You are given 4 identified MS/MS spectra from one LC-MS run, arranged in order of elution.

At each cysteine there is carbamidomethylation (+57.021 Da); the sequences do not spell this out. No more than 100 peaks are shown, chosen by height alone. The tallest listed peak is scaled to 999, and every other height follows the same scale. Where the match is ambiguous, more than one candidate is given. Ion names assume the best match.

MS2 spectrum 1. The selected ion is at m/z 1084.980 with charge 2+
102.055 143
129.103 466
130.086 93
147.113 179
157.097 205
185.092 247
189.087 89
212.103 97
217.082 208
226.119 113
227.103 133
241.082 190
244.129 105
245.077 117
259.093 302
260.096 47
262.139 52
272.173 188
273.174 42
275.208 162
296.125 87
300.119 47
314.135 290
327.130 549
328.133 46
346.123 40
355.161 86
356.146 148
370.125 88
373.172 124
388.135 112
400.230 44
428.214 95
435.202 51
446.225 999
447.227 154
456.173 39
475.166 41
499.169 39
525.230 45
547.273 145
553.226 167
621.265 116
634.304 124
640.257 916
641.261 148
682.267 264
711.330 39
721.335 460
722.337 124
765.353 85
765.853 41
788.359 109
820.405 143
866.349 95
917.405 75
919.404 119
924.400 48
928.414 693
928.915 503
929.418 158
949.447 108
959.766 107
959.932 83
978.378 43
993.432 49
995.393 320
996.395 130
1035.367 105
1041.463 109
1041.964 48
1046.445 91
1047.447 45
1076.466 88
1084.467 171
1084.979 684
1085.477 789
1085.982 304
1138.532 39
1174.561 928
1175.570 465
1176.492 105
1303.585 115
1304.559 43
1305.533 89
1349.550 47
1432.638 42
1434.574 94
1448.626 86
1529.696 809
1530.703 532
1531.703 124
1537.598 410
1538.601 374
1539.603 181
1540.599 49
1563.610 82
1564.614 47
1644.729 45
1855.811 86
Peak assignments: 102.055 Imm-E, 129.103 y1-18, 130.086 y1-17, 147.113 y1, 157.097 a2, 185.092 b2, 189.087 internal ST, 212.103 internal PN, 226.119 internal PQ, 227.103 internal PE, 241.082 internal EE-18, 244.129 y2-18, 259.093 internal EE, 260.096 internal EE iso1, 262.139 y2, 296.125 b3-18, 300.119 internal PSD, 314.135 b3, 327.130 internal PND, 328.133 internal PND iso1, 355.161 internal EPQ, 356.146 internal PEE, 373.172 internal SSTP, 428.214 y4-18, 446.225 y4, 447.227 y4 iso1, 456.173 internal EPND, 525.230 b5, 547.273 y5, 553.226 internal PEPND, 634.304 y6, 640.257 b6, 641.261 b6 iso1, 682.267 internal PNDPEE, 721.335 y7, 722.337 y7 iso1, 765.353 y14^2+, 765.853 y14^2+ iso1, 820.405 y8, 866.349 b8, 919.404 y17-18^2+, 928.414 y17^2+, 928.915 y17^2+ iso1, 929.418 y17^2+ iso2, 949.447 y9, 978.378 b9-17, 995.393 b9, 996.395 b9 iso1, 1041.463 y19^2+, 1041.964 y19^2+ iso1, 1076.466 precursor-17^2+, 1084.979 precursor^2+, 1085.477 precursor^2+ iso1, 1085.982 precursor^2+ iso2, 1174.561 y11, 1175.570 y11 iso1, 1349.550 b12, 1432.638 y13, 1448.626 b13, 1529.696 y14, 1530.703 y14 iso1, 1531.703 y14 iso2, 1644.729 y15, 1855.811 y17
First choice: SPEPNDPEEPQEVSSTPSDK - near certain, 99%
Matched intensity: 80%

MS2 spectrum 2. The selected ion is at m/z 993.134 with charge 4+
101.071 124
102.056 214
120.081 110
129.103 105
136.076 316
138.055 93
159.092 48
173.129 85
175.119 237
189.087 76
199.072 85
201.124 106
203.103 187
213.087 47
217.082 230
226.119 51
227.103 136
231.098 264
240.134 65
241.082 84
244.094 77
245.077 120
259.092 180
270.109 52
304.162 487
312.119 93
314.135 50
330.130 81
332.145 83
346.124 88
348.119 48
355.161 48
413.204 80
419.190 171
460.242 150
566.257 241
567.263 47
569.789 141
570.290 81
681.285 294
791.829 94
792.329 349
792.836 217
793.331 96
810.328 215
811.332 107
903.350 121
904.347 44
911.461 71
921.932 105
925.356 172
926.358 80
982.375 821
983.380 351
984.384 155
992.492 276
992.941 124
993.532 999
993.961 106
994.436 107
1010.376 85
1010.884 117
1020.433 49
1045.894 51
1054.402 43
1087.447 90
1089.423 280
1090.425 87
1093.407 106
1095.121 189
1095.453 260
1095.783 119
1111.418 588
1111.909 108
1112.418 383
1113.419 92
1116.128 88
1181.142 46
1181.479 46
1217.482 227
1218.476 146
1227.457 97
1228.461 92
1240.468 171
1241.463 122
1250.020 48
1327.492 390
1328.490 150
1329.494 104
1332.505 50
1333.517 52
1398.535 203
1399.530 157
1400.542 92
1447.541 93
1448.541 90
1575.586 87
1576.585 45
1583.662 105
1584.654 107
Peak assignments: 101.071 Imm-Q, 102.056 Imm-E, 120.081 Imm-F, 136.076 Imm-Y, 159.092 Imm-W, 175.119 y1, 189.087 internal SE-28, 199.072 internal SE-18, 217.082 internal SE, 231.098 internal EE-28, 241.082 internal EE-18, 244.094 internal QD, 245.077 internal ED, 259.092 internal EE, 304.162 y2, 332.145 y5-18^2+, 346.124 internal SEE, 419.190 y3, 566.257 y4, 567.263 y4 iso1, 681.285 y5, 810.328 y6, 811.332 y6 iso1, 903.350 b8, 904.347 b8 iso1, 925.356 y7, 926.358 y7 iso1, 982.375 y8, 983.380 y8 iso1, 984.384 y8 iso2, 1010.376 b17^2+, 1010.884 b17^2+ iso1, 1089.423 b9, 1090.425 b9 iso1, 1093.407 y9-18, 1111.418 y9, 1112.418 y9 iso1, 1113.419 y9 iso2, 1217.482 b10, 1218.476 b10 iso1, 1227.457 b21-18^2+, 1240.468 y10, 1241.463 y10 iso1, 1327.492 y11, 1328.490 y11 iso1, 1329.494 y11 iso2, 1332.505 b11, 1333.517 b11 iso1, 1398.535 y12, 1399.530 y12 iso1, 1400.542 y12 iso2, 1447.541 b12, 1448.541 b12 iso1, 1575.586 b13, 1576.585 b13 iso1
First choice: DGSQEDRDWQDDQSDNQSDYSVASEEGDEDFDER isolated at M+1 - very likely, 90%
Matched intensity: 63%

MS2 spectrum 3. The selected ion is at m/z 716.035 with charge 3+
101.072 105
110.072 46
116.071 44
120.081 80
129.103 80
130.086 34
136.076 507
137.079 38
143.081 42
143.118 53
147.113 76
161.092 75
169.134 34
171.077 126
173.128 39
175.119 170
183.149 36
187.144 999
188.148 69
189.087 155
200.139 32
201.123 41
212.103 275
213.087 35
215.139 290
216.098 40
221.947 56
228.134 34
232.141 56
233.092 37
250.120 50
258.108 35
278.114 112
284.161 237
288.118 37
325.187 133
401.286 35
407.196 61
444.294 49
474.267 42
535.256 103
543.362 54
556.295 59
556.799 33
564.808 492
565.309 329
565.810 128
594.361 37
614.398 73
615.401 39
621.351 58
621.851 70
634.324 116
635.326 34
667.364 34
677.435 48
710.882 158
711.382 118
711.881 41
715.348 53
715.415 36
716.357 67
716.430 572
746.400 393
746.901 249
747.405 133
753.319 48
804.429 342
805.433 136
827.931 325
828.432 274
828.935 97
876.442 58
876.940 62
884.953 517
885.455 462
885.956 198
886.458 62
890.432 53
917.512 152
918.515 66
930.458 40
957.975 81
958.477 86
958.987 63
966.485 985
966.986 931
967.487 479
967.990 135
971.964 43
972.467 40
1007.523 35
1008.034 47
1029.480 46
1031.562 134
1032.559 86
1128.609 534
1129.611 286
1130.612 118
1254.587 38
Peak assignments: 101.072 Imm-Q, 136.076 Imm-Y, 137.079 Imm-Y iso1, 175.119 y1, 187.144 a2, 188.148 a2 iso1, 215.139 b2, 250.120 internal YN-28, 278.114 internal YN, 401.286 y3, 667.364 y10^2+, 677.435 y5, 710.882 y11^2+, 711.382 y11^2+ iso1, 711.881 y11^2+ iso2, 746.400 y12^2+, 746.901 y12^2+ iso1, 827.931 y13^2+, 828.432 y13^2+ iso1, 828.935 y13^2+ iso2, 876.442 y14-17^2+, 876.940 y14-17^2+ iso1, 884.953 y14^2+, 885.455 y14^2+ iso1, 885.956 y14^2+ iso2, 886.458 y14^2+ iso3, 917.512 y7-18, 918.515 y7-18 iso1, 957.975 y15-17^2+, 958.477 y15-17^2+ iso1, 958.987 y15-17^2+ iso2, 966.485 y15^2+, 966.986 y15^2+ iso1, 967.487 y15^2+ iso2, 967.990 y15^2+ iso3
First choice: TLYNYASNQREEYLLLR - near certain, 99%
Matched intensity: 56%
Likely co-fragmented peptide: STLPNLGLVQMEK/2 at m/z 715.39, with 147.113 y1, 189.087 b2, 407.196 y3, 535.256 y4, 634.324 y5, 747.405 y6, 804.429 y7, 1031.562 y9, 1128.609 y10

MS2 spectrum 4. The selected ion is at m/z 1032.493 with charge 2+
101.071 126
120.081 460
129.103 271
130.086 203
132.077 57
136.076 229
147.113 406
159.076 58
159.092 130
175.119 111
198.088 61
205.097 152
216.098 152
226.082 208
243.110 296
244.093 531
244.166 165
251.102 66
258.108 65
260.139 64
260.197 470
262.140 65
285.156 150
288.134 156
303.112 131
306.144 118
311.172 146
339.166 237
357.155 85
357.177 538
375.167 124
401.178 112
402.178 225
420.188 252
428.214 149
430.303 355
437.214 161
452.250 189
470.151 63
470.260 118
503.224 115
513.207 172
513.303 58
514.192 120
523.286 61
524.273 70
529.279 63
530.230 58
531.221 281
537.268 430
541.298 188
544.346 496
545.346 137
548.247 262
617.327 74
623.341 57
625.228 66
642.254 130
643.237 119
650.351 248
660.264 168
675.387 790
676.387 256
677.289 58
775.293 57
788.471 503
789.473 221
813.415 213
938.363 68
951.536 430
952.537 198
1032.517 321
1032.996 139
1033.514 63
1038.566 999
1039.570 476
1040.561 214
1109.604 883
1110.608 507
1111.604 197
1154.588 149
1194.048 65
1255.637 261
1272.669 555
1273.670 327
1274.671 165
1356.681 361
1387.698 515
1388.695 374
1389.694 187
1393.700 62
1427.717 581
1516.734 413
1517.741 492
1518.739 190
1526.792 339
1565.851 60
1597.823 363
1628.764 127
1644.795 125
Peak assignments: 101.071 Imm-Q, 120.081 Imm-F, 129.103 y1-18, 130.086 y1-17, 136.076 Imm-Y, 147.113 y1, 159.076 internal GT, 198.088 internal TN-18, 205.097 b2, 216.098 internal TN, 243.110 internal NQ, 251.102 internal SY, 258.108 internal QE, 260.197 y2, 285.156 internal NGI, 288.134 b3-18, 303.112 internal MNG, 306.144 b3, 401.178 internal GTNQ, 402.178 b4-18, 420.188 b4, 430.303 y4, 531.221 b5-17, 544.346 y5, 545.346 y5 iso1, 548.247 b5, 660.264 b6-17, 675.387 y6, 676.387 y6 iso1, 677.289 b6, 775.293 b7-17, 788.471 y7, 789.473 y7 iso1, 951.536 y8, 952.537 y8 iso1, 1038.566 y9, 1039.570 y9 iso1, 1109.604 y10, 1110.608 y10 iso1, 1111.604 y10 iso2, 1255.637 y11-17, 1272.669 y11, 1273.670 y11 iso1, 1274.671 y11 iso2, 1387.698 y12, 1388.695 y12 iso1, 1389.694 y12 iso2, 1516.734 y13, 1517.741 y13 iso1, 1518.739 y13 iso2, 1644.795 y14
First choice: FGTNQEDYASYIMNGIIK - near certain, 99%
Matched intensity: 64%

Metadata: The biological material was derived from Homo sapiens. Ions fragmented via HCD.